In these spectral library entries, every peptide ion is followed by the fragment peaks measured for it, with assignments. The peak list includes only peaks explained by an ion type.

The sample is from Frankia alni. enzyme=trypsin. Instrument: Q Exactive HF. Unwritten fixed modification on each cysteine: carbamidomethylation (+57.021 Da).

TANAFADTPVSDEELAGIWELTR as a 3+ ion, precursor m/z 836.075
173.0923	5	b2
175.1191	10	y1
186.0872	3	internal-AN
197.1285	5	internal-PV
203.0668	4	internal-SD
215.1393	3	internal-LT
219.1130	3	internal-AF
245.0770	5	internal-DE
259.0931	5	internal-EE
276.1674	12	y2
284.1609	4	internal-PVS
287.1338	8	b3
330.1768	4	a4
332.1088	6	internal-SDE
341.1477	3	b4-NH3
358.1713	15	b4
374.1182	4	internal-DEE
389.2538	15	y3
399.1875	6	internal-PVSD
461.1510	5	internal-SDEE
487.2318	5	b5-H2O
488.2167	4	b5-NH3
505.2393	8	b5
518.2957	16	y4
528.2327	5	internal-PVSDE
559.2559	4	b6-NH3
576.2804	4	b6
657.2719	15	internal-PVSDEE
691.3038	7	b7
704.3732	56	y5
774.3401	8	b8-H2O
775.3227	8	b8-NH3
792.3532	14	b8
817.4565	13	y6
856.4764	5	y7-H2O
874.4789	100	y7
945.5192	51	y8
970.4609	5	b10-H2O
988.4703	8	b10
1058.6073	16	y9
1187.6555	8	y10
1448.6211	8	b14
1518.7382	6	y13
Estimated probability: 99%

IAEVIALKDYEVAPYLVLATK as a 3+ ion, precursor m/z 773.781
185.1284	43	b2
300.1560	15	internal-AEV
314.1717	32	b3
319.1982	11	y3
374.2086	16	internal-PYL
413.2393	34	b4
432.2821	18	y4
452.7785	40	y8^2+
473.2757	12	internal-PYLV
488.2946	12	y9^2+
526.3214	11	b5
531.3500	16	y5
597.3591	18	b6
644.4391	18	y6
657.3945	15	internal-PYLVLA
807.5001	11	y7
904.5524	100	y8
953.5558	11	b9
975.5875	31	y9
1245.6742	35	b11
1481.7913	13	y13
Estimated probability: 99%

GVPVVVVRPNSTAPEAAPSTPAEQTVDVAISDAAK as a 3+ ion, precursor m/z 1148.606
268.1284	16	internal-PST-H2O
286.1396	8	internal-PST
289.1861	9	y3
296.1971	13	internal-VPV
298.1395	36	internal-APE
353.2177	10	b4
369.1767	21	internal-APEA
395.2644	7	internal-VPVV
452.2875	12	b5
491.2466	21	y5
551.3517	8	b6
604.3294	11	y6
650.4244	8	b7
675.3690	28	y7
757.8908	35	y15^2+
774.4371	20	y8
799.4030	14	y16-H2O^2+
806.5254	21	b8
808.4213	10	y16^2+
822.9515	7	b17^2+
889.4627	26	y9
891.4489	8	y18-H2O^2+
900.4534	56	y18^2+
935.9723	12	y19^2+
988.5303	18	y10
1084.5327	10	y22^2+
1089.5796	24	y11
1200.5990	7	y12-NH3
1205.6912	8	b12
1217.6344	15	y12
1276.7357	64	b13
1346.6945	14	y13
1496.7417	10	y30^2+
1502.8160	12	b15
1514.7737	93	y15
1573.8711	17	b16
1615.7999	6	y16
1644.9065	100	b17
1782.8716	6	y18-NH3
1799.9127	86	y18
1930.0195	10	b20
Estimated probability: 99%

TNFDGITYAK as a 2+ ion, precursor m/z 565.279
84.0812	17	immonium K-NH3
86.0969	100	immonium L/I
87.0558	15	immonium N
120.0809	45	immonium F
129.1024	54	y1-H2O
130.0862	12	y1-NH3
136.0758	28	immonium Y
147.1124	26	y1
188.1029	9	a2
198.0871	5	b2-H2O
199.0709	9	b2-NH3
200.1390	22	y2-H2O
201.1234	5	y2-NH3
216.0976	57	b2
218.1494	14	y2
381.2128	12	y3
482.2628	24	y4
652.3685	33	y6
767.3915	24	y7
914.4611	31	y8
Estimated probability: 99%